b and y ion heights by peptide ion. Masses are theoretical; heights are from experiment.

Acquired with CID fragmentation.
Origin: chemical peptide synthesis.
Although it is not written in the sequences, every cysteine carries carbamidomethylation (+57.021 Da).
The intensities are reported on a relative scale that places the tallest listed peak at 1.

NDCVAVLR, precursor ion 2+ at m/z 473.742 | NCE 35
(175.119, 0.14) (y1+)
(229.658, 0.03) (y4++)
(230.077, 0.25) (b2+)
(279.192, 0.01) (y5++)
(288.203, 0.40) (y2+)
(359.207, 0.18) (y6++)
(387.271, 0.33) (y3+)
(390.108, 0.26) (b3+)
(416.721, 0.10) (y7++)
(458.309, 1.00) (y4+)
(489.176, 0.22) (b4+)
(557.377, 0.49) (y5+)
(560.213, 0.16) (b5+)
(659.282, 0.17) (b6+)
(717.408, 0.75) (y6+)
(772.366, 0.10) (b7+)
(832.435, 0.04) (y7+)

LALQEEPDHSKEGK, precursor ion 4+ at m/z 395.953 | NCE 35
(147.113, 0.01) (y1+)
(154.429, 0.01) (y4+++)
(167.092, 0.01) (y3++)
(183.439, 0.01) (y5+++)
(185.128, 0.08) (b2+)
(204.134, 0.02) (y2+)
(229.126, 0.01) (y6+++)
(231.140, 0.02) (y4++)
(267.468, 0.01) (y7+++)
(274.656, 0.01) (y5++)
(298.213, 0.09) (b3+)
(299.819, 0.17) (y8+++)
(342.833, 0.17) (y9+++)
(343.185, 0.17) (y6++)
(385.847, 0.02) (y10+++)
(400.698, 0.02) (y7++)
(426.271, 0.12) (b4+)
(428.534, 0.02) (y11+++)
(449.225, 1.00) (y8++)
(461.272, 0.02) (y4+)
(466.228, 0.30) (y12+++)
(478.900, 0.05) (b13+++)
(489.907, 0.07) (y13+++)
(513.746, 0.08) (y9++)
(517.251, 0.01) (b9++)
(548.304, 0.01) (y5+)
(555.314, 0.18) (b5+)
(578.267, 0.08) (y10++)
(624.815, 0.01) (b11++)
(642.297, 0.01) (y11++)
(684.356, 0.02) (b6+)
(685.363, 0.01) (y6+)
(734.357, 0.01) (y13++)
(800.390, 0.01) (y7+)

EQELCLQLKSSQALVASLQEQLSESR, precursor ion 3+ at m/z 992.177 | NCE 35
(360.188, 0.01) (y6++)
(387.151, 0.03) (b3+)
(391.194, 0.25) (y3+)
(478.226, 0.58) (y4+)
(500.235, 0.04) (b4+)
(545.280, 0.01) (y9++)
(571.797, 0.03) (b9++)
(588.796, 0.02) (y10++)
(591.310, 0.31) (y5+)
(615.313, 0.12) (b10++)
(624.315, 0.03) (y11++)
(660.266, 0.04) (b5+)
(673.849, 0.05) (y12++)
(719.368, 0.39) (y6+)
(722.859, 0.05) (b12++)
(730.391, 0.05) (y13++)
(758.377, 0.10) (b13++)
(773.350, 0.07) (b6+)
(814.919, 0.23) (b14++)
(848.411, 0.65) (y7+)
(864.453, 0.48) (b15++)
(873.455, 0.05) (y16++)
(899.972, 0.40) (b16++)
(901.408, 0.10) (b7+)
(943.488, 0.38) (b17++)
(976.469, 0.98) (y8+)
(981.019, 0.19) (y18++)
(1000.030, 0.03) (b18++)
(1014.492, 0.13) (b8+)
(1037.561, 0.04) (y19++)
(1064.059, 0.42) (b19++)
(1089.553, 0.32) (y9+)
(1101.590, 0.05) (y20++)
(1128.581, 0.58) (b20++)
(1142.587, 0.09) (b9+)
(1158.132, 0.05) (y21++)
(1176.585, 0.80) (y10+)
(1192.610, 0.47) (b21++)
(1229.620, 0.14) (b10+)
(1238.147, 0.05) (y22++)
(1247.623, 0.69) (y11+)
(1249.152, 0.95) (b22++)
(1292.668, 0.93) (b23++)
(1294.689, 0.07) (y23++)
(1316.651, 0.04) (b11+)
(1346.691, 0.22) (y12+)
(1357.189, 1.00) (b24++)
(1359.211, 0.08) (y24++)
(1400.705, 0.17) (b25++)
(1423.240, 0.02) (y25++)
(1444.710, 0.03) (b12+)
(1459.775, 0.03) (y13+)
(1515.747, 0.04) (b13+)
(1530.812, 0.02) (y14+)
(1628.831, 0.05) (b14+)
(1658.871, 0.01) (y15+)
(1727.900, 0.07) (b15+)
(1798.937, 0.02) (b16+)
(1832.935, 0.01) (y17+)
(1885.969, 0.02) (b17+)
(1999.053, 0.01) (b18+)

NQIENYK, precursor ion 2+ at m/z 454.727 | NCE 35
(147.113, 0.01) (y1+)
(243.109, 0.42) (b2+)
(277.134, 0.01) (y4++)
(310.176, 0.04) (y2+)
(333.676, 0.01) (y5++)
(356.193, 0.15) (b3+)
(397.706, 0.06) (y6++)
(424.219, 0.06) (y3+)
(485.235, 0.02) (b4+)
(553.262, 0.35) (y4+)
(599.278, 0.01) (b5+)
(666.346, 1.00) (y5+)
(762.342, 0.01) (b6+)
(794.404, 0.01) (y6+)

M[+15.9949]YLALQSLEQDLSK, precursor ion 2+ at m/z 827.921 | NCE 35
(234.145, 0.02) (y2+)
(311.106, 0.19) (b2+)
(347.229, 0.05) (y3+)
(416.724, 0.01) (y7++)
(424.190, 0.43) (b3+)
(460.240, 0.01) (y8++)
(462.256, 0.18) (y4+)
(495.227, 0.30) (b4+)
(524.269, 0.01) (y9++)
(590.314, 0.25) (y5+)
(608.311, 0.35) (b5+)
(616.330, 0.01) (y11++)
(672.872, 0.09) (y12++)
(719.357, 0.51) (y6+)
(736.370, 0.35) (b6+)
(754.404, 0.03) (y13++)
(823.402, 0.01) (b7+)
(832.441, 0.03) (y7+)
(919.473, 1.00) (y8+)
(936.486, 0.11) (b8+)
(1047.532, 0.79) (y9+)
(1065.529, 0.14) (b9+)
(1160.616, 0.66) (y10+)
(1193.587, 0.12) (b10+)
(1231.653, 0.72) (y11+)
(1308.614, 0.09) (b11+)
(1344.737, 0.27) (y12+)
(1421.698, 0.17) (b12+)
(1507.800, 0.02) (y13+)
(1508.730, 0.08) (b13+)

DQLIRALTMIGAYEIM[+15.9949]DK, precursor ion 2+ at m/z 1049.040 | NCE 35
(357.177, 0.02) (b3+)
(409.175, 0.08) (y3+)
(470.261, 0.02) (b4+)
(522.259, 0.09) (y4+)
(528.258, 0.01) (y9++)
(578.331, 0.01) (b10++)
(626.362, 0.06) (b5+)
(642.361, 0.02) (b12++)
(644.302, 0.02) (y11++)
(651.302, 0.08) (y5+)
(697.399, 0.04) (b6+)
(700.844, 0.02) (y12++)
(723.892, 0.06) (b13++)
(736.362, 0.02) (y13++)
(810.483, 0.15) (b7+)
(814.365, 0.18) (y6+)
(814.413, 0.18) (y14++)
(844.956, 0.03) (b15++)
(870.955, 0.05) (y15++)
(885.402, 0.14) (y7+)
(911.531, 0.11) (b8+)
(918.473, 0.07) (b16++)
(927.497, 0.10) (y16++)
(942.424, 0.34) (y8+)
(975.987, 0.01) (b17++)
(991.526, 1.00) (y17++)
(1042.571, 0.06) (b9+)
(1055.508, 0.02) (y9+)
(1155.655, 0.49) (b10+)
(1186.548, 0.08) (y10+)
(1212.677, 0.11) (b11+)
(1283.714, 0.17) (b12+)
(1287.596, 0.12) (y11+)
(1400.680, 0.04) (y12+)
(1446.777, 0.17) (b13+)
(1471.717, 0.05) (y13+)
(1575.820, 0.20) (b14+)
(1627.818, 0.02) (y14+)
(1688.904, 0.14) (b15+)
(1740.902, 0.01) (y15+)
(1835.939, 0.02) (b16+)
(1853.986, 0.01) (y16+)
(1950.966, 0.05) (b17+)

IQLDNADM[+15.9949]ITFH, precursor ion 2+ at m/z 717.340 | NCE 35
(242.150, 0.23) (b2+)
(303.145, 0.04) (y2+)
(355.234, 0.09) (b3+)
(404.193, 0.18) (y3+)
(425.692, 0.01) (y7++)
(470.261, 0.07) (b4+)
(482.713, 0.02) (y8++)
(517.277, 0.09) (y4+)
(540.227, 0.01) (y9++)
(584.304, 0.03) (b5+)
(596.769, 0.11) (y10++)
(655.341, 0.07) (b6+)
(660.798, 0.15) (y11++)
(664.312, 0.13) (y5+)
(770.368, 0.06) (b7+)
(779.339, 0.33) (y6+)
(850.376, 0.18) (y7+)
(917.403, 0.05) (b8+)
(964.419, 0.27) (y8+)
(1030.487, 0.12) (b9+)
(1079.446, 0.44) (y9+)
(1131.535, 0.03) (b10+)
(1192.530, 1.00) (y10+)
(1278.604, 0.03) (b11+)
(1320.589, 0.01) (y11+)

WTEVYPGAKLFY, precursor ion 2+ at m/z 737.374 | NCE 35
(288.134, 0.05) (b2+)
(329.150, 0.07) (y2+)
(398.224, 0.01) (y7++)
(417.177, 0.08) (b3+)
(442.234, 0.02) (y3+)
(479.755, 0.01) (y8++)
(516.245, 0.15) (b4+)
(529.289, 0.01) (y9++)
(570.329, 0.07) (y4+)
(573.303, 0.04) (b10++)
(593.811, 0.01) (y10++)
(641.366, 0.01) (y5+)
(644.335, 0.01) (y11++)
(646.837, 0.27) (b11++)
(679.309, 0.25) (b5+)
(698.387, 0.05) (y6+)
(776.361, 0.03) (b6+)
(795.440, 1.00) (y7+)
(833.383, 0.01) (b7+)
(904.420, 0.05) (b8+)
(958.503, 0.40) (y8+)
(1032.515, 0.03) (b9+)
(1057.572, 0.10) (y9+)
(1145.599, 0.13) (b10+)
(1186.614, 0.13) (y10+)
(1287.662, 0.01) (y11+)
(1292.667, 0.06) (b11+)

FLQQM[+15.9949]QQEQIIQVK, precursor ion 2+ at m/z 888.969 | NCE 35
(261.160, 0.01) (b2+)
(374.240, 0.62) (y3+)
(389.218, 0.11) (b3+)
(487.324, 0.86) (y4+)
(493.287, 0.01) (y8++)
(517.277, 0.12) (b4+)
(600.408, 0.44) (y5+)
(630.834, 0.02) (y10++)
(664.312, 0.21) (b5+)
(728.466, 0.40) (y6+)
(758.893, 0.69) (y12++)
(792.371, 0.13) (b6+)
(857.509, 0.59) (y7+)
(920.429, 0.20) (b7+)
(985.568, 0.35) (y8+)
(1049.472, 0.18) (b8+)
(1113.626, 0.50) (y9+)
(1177.531, 0.36) (b9+)
(1260.662, 0.51) (y10+)
(1290.615, 0.75) (b10+)
(1388.720, 0.47) (y11+)
(1403.699, 1.00) (b11+)
(1516.779, 0.03) (y12+)
(1531.757, 0.23) (b12+)
(1630.826, 0.13) (b13+)

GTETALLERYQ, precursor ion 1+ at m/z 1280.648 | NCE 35
(389.167, 0.01) (b4+)
(460.204, 0.01) (b5+)
(466.241, 0.25) (y3+)
(573.288, 0.03) (b6+)
(595.283, 0.04) (y4+)
(686.372, 0.04) (b7+)
(708.367, 0.05) (y5+)
(815.415, 0.04) (b8+)
(821.452, 0.05) (y6+)
(892.489, 0.14) (y7+)
(971.516, 0.51) (b9+)
(993.536, 1.00) (y8+)
(1122.579, 0.06) (y9+)
(1134.579, 0.34) (b10+)
(1223.627, 0.02) (y10+)

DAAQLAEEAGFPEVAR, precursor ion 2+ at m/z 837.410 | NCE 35
(246.156, 0.02) (y2+)
(258.108, 0.01) (b3+)
(345.224, 0.04) (y3+)
(386.167, 0.01) (b4+)
(474.267, 0.01) (y4+)
(488.248, 0.01) (y9++)
(499.251, 0.04) (b5+)
(570.288, 0.06) (b6+)
(571.320, 1.00) (y5+)
(588.288, 0.01) (y11++)
(644.830, 0.01) (y12++)
(699.331, 0.06) (b7+)
(708.859, 0.03) (y13++)
(718.388, 0.26) (y6+)
(744.378, 0.02) (y14++)
(775.410, 0.43) (y7+)
(779.897, 0.01) (y15++)
(828.373, 0.10) (b8+)
(846.447, 0.15) (y8+)
(899.411, 0.29) (b9+)
(956.432, 0.24) (b10+)
(975.489, 0.13) (y9+)
(1103.500, 0.71) (b11+)
(1104.532, 0.40) (y10+)
(1175.569, 0.12) (y11+)
(1200.553, 0.01) (b12+)
(1288.653, 0.04) (y12+)
(1329.596, 0.03) (b13+)
(1416.712, 0.01) (y13+)
(1428.664, 0.06) (b14+)
(1487.749, 0.01) (y14+)
(1499.701, 0.03) (b15+)

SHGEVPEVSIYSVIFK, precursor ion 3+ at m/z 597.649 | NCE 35
(204.136, 0.01) (y3++)
(225.098, 0.01) (b2+)
(282.120, 0.01) (b3+)
(294.181, 0.10) (y2+)
(297.186, 0.01) (y5++)
(304.145, 0.01) (b6++)
(368.667, 0.04) (b7++)
(378.718, 0.02) (y6++)
(407.265, 0.08) (y3+)
(411.162, 0.01) (b4+)
(418.201, 0.20) (b8++)
(435.260, 0.07) (y7++)
(461.717, 0.16) (b9++)
(478.776, 0.14) (y8++)
(506.334, 0.09) (y4+)
(510.231, 0.39) (b5+)
(518.259, 0.19) (b10++)
(528.310, 0.08) (y9++)
(593.366, 0.03) (y5+)
(607.283, 0.01) (b6+)
(641.358, 0.02) (y11++)
(643.307, 0.10) (b12++)
(690.892, 0.01) (y12++)
(692.841, 0.03) (b13++)
(736.326, 0.12) (b7+)
(749.383, 0.15) (b14++)
(756.429, 1.00) (y6+)
(783.924, 0.01) (y14++)
(822.917, 0.04) (b15++)
(835.394, 0.13) (b8+)
(852.454, 0.01) (y15++)
(869.513, 0.09) (y7+)
(922.427, 0.08) (b9+)
(956.545, 0.16) (y8+)
(1035.510, 0.02) (b10+)
(1055.614, 0.01) (y9+)
(1184.656, 0.01) (y10+)
(1198.574, 0.01) (b11+)

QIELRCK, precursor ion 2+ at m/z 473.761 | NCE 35
(147.113, 0.05) (y1+)
(242.150, 0.20) (b2+)
(288.668, 0.36) (y4++)
(307.143, 0.15) (y2+)
(353.189, 0.29) (y5++)
(371.193, 0.14) (b3+)
(400.708, 0.66) (b6++)
(409.731, 0.22) (y6++)
(463.245, 0.16) (y3+)
(484.277, 0.02) (b4+)
(576.329, 0.41) (y4+)
(640.378, 0.07) (b5+)
(705.371, 1.00) (y5+)
(800.408, 0.32) (b6+)
(818.455, 0.28) (y6+)

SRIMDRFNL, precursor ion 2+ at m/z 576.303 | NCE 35
(244.140, 0.10) (b2+)
(246.145, 0.02) (y2+)
(275.161, 0.01) (y4++)
(332.674, 0.01) (y5++)
(357.224, 0.03) (b3+)
(380.200, 0.20) (b6++)
(393.213, 0.01) (y3+)
(453.734, 0.11) (b7++)
(454.737, 0.01) (y7++)
(488.265, 0.12) (b4+)
(549.314, 0.96) (y4+)
(603.292, 1.00) (b5+)
(664.341, 0.13) (y5+)
(759.393, 0.02) (b6+)
(795.382, 0.19) (y6+)
(906.461, 0.02) (b7+)
(908.466, 0.35) (y7+)
(1020.504, 0.01) (b8+)